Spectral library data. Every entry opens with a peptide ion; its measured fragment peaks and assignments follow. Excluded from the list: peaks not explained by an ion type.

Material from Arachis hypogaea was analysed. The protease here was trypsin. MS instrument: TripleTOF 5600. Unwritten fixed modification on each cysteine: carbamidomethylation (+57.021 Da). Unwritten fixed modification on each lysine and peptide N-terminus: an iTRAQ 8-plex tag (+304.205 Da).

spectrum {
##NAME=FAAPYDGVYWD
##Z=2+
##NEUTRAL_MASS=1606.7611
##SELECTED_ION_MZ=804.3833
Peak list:
136.08/51 (imm Y)
320.12/32 (y2)
433.17/16 (internal PYDG)
452.28/36 (b1)
483.19/12 (y3)
523.32/39 (b2)
594.35/100 (b3)
854.47/13 (b5)
969.50/15 (b6)
1026.50/36 (b7)
1125.59/55 (b8)
1288.67/28 (b9)
}
ID confidence: 99%